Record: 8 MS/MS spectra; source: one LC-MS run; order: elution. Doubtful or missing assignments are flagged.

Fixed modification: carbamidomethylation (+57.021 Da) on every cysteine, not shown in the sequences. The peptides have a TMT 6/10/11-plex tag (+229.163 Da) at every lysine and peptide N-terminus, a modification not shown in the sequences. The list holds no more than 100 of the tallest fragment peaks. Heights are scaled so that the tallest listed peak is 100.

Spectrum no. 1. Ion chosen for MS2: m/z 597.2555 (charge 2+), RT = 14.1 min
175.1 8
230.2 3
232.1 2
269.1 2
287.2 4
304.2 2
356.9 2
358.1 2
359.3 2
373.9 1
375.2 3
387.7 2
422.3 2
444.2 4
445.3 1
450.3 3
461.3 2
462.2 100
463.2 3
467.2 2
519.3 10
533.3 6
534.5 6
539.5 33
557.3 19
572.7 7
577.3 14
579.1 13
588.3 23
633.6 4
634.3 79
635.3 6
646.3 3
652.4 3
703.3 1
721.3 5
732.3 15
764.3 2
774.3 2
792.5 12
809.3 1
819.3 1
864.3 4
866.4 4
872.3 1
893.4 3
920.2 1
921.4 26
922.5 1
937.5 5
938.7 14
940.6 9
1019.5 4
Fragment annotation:
175.1: y1
304.2: y2
375.2: y3
462.2: y4
577.3: y5
287.2: b1
450.3: b2
732.3: b4
819.3: b5
1019.5: b7
444.2: y4-H2O
646.3: y6-H3PO4
809.3: y7-H3PO4
519.3: b3-H3PO4
634.3: b4-H3PO4
721.3: b5-H3PO4
792.5: b6-H3PO4
921.4: b7-H3PO4
422.3: a2
588.3: precursor-H2O++
463.2: y4 isotope
635.3: b4-H3PO4 isotope
922.5: b7-H3PO4 isotope
Possible sequences: {"GYS(ph)DSAER": 0.98}

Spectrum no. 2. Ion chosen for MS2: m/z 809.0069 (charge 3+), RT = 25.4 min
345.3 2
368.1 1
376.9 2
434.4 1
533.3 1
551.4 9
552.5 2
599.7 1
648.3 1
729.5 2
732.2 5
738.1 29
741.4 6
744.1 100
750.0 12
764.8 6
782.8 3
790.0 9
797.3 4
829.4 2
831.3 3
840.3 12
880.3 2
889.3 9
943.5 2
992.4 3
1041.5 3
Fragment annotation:
790.0: y12++
840.3: y13++
889.3: y14++
345.3: b1
831.3: y13-H2O++
992.4: y16-H3PO4++
551.4: b3-H3PO4
648.3: b4-H3PO4
552.5: b3-H3PO4 isotope
Possible sequences: {"DHS(ph)PTPSVFNS(ph)DEERYR": 0.25, "DHS(ph)PT(ph)PSVFNSDEERYR": 0.25, "DHS(ph)PTPSVFNSDEERY(ph)R": 0.20, "DHSPT(ph)PSVFNS(ph)DEERYR": 0.10}
These differ only in where the modification sits.

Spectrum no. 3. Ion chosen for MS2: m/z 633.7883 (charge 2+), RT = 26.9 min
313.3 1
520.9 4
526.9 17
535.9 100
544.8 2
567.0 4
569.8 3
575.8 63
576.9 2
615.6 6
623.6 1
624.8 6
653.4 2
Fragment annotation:
653.4: b4-H3PO4
624.8: precursor-H2O++
Possible sequences: {"QLS(ph)LSS(ph)SR": 0.15, "QLS(ph)LSSS(ph)R": 0.15, "QLS(ph)LS(ph)SSR": 0.10, "QLSLS(ph)S(ph)SR": 0.05}
These differ only in where the modification sits.

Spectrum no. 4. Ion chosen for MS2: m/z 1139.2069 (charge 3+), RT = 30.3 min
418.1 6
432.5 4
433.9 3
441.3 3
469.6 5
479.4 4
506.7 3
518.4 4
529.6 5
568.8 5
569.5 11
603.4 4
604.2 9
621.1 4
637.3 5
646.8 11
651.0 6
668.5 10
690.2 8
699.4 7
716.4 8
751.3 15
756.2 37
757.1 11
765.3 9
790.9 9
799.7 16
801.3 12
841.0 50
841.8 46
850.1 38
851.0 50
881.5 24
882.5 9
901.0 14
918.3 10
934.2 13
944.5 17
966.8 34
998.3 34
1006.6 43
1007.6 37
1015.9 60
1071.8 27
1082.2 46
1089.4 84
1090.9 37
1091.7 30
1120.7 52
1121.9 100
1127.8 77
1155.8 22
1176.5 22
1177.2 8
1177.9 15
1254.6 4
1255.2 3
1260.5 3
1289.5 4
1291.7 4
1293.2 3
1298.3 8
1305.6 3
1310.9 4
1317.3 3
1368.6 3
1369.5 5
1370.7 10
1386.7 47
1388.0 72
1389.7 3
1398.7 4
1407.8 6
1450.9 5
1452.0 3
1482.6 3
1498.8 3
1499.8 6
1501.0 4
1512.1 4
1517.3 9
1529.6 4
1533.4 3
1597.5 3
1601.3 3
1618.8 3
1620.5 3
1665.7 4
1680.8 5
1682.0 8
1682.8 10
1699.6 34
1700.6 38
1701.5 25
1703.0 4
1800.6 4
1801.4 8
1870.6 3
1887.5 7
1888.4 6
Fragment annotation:
418.1: y3
604.2: y5
1089.4: y10
1176.5: y11
1289.5: y12
1386.7: y13
1699.6: y16
901.0: y17++
944.5: y18++
801.3: b5
765.3: b12++
1015.9: b17++
1120.7: b19++
1499.8: b27++
1368.6: y13-H2O
1369.5: y13-NH3
716.4: b12-H3PO4++
1618.8: b14-H3PO4
966.8: b17-H3PO4++
1006.6: b17-H2O++
1071.8: b19-H3PO4++
1450.9: b27-H3PO4++
850.1: y16++ or b14-H2O++
1700.6: y16 isotope
Possible sequences: {"RNSVDTATS(ph)SSLSTPSEPLSPTSSLGEERN": 0.30, "RNSVDTATSS(ph)SLSTPSEPLSPTSSLGEERN": 0.20, "RNSVDTATSSS(ph)LSTPSEPLSPTSSLGEERN": 0.15, "RNS(ph)VDTATSSSLSTPSEPLSPTSSLGEERN": 0.05}
These differ only in where the modification sits.

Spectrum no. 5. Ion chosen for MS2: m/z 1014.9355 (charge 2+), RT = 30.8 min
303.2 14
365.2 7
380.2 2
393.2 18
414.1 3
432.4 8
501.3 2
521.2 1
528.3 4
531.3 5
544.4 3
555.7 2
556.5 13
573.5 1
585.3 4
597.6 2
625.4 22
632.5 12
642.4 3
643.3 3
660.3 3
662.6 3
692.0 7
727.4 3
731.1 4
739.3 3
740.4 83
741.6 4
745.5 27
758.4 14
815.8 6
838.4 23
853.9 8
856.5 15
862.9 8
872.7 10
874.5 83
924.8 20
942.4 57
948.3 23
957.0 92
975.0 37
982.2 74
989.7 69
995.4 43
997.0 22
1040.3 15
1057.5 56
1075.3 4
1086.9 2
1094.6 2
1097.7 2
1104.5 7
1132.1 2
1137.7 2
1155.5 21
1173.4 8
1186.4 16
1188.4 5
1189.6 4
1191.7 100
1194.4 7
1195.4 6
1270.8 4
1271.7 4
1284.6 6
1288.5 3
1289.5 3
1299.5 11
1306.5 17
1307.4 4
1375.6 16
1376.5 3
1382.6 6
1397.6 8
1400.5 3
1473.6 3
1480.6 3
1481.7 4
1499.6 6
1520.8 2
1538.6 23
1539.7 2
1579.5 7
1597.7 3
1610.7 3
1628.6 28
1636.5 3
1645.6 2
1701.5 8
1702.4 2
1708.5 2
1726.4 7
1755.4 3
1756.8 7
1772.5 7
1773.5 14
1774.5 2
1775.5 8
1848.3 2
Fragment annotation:
303.2: y2
432.4: y3
531.3: y4
632.5: y5
745.5: y6
874.5: y7
989.7: y8
1104.5: y9
1191.7: y10
1306.5: y11
1473.6: y12
393.2: b1
556.5: b2
838.4: b4
1040.3: b6
1155.5: b7
1284.6: b8
1397.6: b9
1597.7: b11
856.5: y7-H2O
1375.6: y12-H3PO4
1538.6: y13-H3PO4
625.4: b3-H3PO4
740.4: b4-H3PO4
942.4: b6-H3PO4
1057.5: b7-H3PO4
1186.4: b8-H3PO4
1299.5: b9-H3PO4
1400.5: b10-H3PO4
1480.6: b10-H2O
1499.6: b11-H3PO4
1628.6: b12-H3PO4
1756.8: b13-H3PO4
365.2: a1
528.3: a2
741.6: b4-H3PO4 isotope
1307.4: y11 isotope
1376.5: y12-H3PO4 isotope
1539.7: y13-H3PO4 isotope
Possible sequences: {"YYS(ph)DSDDELTVEQR": 0.65, "YYSDS(ph)DDELTVEQR": 0.30}
These differ only in where the modification sits.

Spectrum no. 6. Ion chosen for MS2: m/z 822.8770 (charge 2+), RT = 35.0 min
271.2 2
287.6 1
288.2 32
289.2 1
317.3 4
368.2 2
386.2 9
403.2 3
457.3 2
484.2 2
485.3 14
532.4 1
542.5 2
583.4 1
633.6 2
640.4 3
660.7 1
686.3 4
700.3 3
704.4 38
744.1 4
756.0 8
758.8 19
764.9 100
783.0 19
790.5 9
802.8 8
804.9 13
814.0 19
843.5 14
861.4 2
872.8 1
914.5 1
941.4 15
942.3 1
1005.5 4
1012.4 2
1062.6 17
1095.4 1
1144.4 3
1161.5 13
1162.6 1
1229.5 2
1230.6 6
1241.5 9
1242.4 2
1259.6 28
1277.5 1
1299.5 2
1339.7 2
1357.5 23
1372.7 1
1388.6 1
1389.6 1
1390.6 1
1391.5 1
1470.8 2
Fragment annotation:
288.2: y2
403.2: y3
704.4: y6
1005.5: y8
1062.6: y9
1161.5: y10
317.3: b1
484.2: b2
640.4: b4
941.4: b6
1012.4: b7
1357.5: b10
686.3: y6-H2O
1230.6: y11-H3PO4
485.3: b3-H3PO4
542.5: b4-H3PO4
843.5: b6-H3PO4
914.5: b7-H3PO4
1259.6: b10-H3PO4
1339.7: b10-H2O
1372.7: b11-H3PO4
386.2: b2-H3PO4 or y3-NH3
814.0: precursor-H2O++
942.3: b6 isotope
1162.6: y10 isotope
Possible sequences: {"SS(ph)VGWDATEDLR": 0.95}

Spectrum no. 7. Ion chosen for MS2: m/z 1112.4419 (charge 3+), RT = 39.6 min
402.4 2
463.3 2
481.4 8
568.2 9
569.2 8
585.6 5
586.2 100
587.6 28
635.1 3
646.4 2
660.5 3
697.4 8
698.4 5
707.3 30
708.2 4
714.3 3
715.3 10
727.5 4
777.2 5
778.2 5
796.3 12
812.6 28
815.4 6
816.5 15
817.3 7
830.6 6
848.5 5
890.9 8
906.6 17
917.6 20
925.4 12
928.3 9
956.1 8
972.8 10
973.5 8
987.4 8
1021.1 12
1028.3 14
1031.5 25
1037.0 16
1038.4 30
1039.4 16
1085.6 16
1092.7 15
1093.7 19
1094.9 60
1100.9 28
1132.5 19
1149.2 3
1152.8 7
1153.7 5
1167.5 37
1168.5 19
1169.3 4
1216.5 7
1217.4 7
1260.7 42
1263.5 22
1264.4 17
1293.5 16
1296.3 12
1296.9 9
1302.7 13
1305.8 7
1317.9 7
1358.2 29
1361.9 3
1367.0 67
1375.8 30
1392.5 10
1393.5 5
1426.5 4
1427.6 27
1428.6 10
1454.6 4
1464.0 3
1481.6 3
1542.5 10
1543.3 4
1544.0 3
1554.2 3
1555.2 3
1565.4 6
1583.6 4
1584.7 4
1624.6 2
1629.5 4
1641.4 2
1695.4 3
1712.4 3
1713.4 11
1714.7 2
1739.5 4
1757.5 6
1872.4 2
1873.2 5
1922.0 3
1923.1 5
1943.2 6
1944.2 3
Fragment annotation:
586.2: y5
715.3: y6
816.5: y7
917.6: y8
1031.5: y9
1132.5: y10
1263.5: y11
1392.5: y12
796.3: b5
925.4: b6
1038.4: b7
1167.5: b8
1427.6: b10
1542.5: b11
1629.5: b12
972.8: b15++
1037.0: b16++
1260.7: b20++
1375.8: b22++
830.6: b13-H3PO4++
1093.7: b17-H2O++
1367.0: b22-H2O++
568.2: b3 or y5-H2O
817.3: y7 isotope
1039.4: b7 isotope
1168.5: b8 isotope
1264.4: y11 isotope
1393.5: y12 isotope
1428.6: b10 isotope
Possible sequences: {"GNS(ph)VEELEEMDSQDAEMTNTTEPMDHS": 0.99}

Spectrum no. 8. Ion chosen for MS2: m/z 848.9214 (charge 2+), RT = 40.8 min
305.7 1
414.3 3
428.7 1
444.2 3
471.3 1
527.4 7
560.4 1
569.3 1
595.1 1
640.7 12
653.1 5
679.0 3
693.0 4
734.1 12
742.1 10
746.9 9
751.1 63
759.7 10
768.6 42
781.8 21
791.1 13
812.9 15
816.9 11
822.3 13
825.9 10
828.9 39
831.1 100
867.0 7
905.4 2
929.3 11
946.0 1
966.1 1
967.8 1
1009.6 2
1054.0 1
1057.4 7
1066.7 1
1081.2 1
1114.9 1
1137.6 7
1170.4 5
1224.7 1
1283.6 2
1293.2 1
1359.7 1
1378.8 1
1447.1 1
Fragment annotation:
929.3: y9
1057.4: y10
1170.4: y11
414.3: b2
527.4: b3
640.7: b4
768.6: b5
825.9: b6
1009.6: b8
1137.6: b9
1224.7: b10
831.1: y9-H3PO4
905.4: b7-NH3
Possible sequences: {"ALLLQGPSQSSS(ph)EA": 0.55, "ALLLQGPSQSS(ph)SEA": 0.40, "ALLLQGPSQS(ph)SSEA": 0.05}
These differ only in where the modification sits.

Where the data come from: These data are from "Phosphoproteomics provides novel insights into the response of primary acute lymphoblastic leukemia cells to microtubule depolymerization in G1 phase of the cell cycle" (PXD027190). The specimen is from Homo sapiens. Recorded for this sample: strain: ALL-5 primary acute lymphoblastic leukemia cells; material: cells (G1 phase, elutriated); health: acute lymphoblastic leukemia; medium: Iscove's Modified Dulbecco's Medium with supplements; extract: phosphopeptide enriched (TiO2 and Fe-NTA). The enzyme used for digestion was trypsin. Data acquired on Orbitrap Fusion Lumos. The fragment scans are low resolution (about ±0.5 m/z).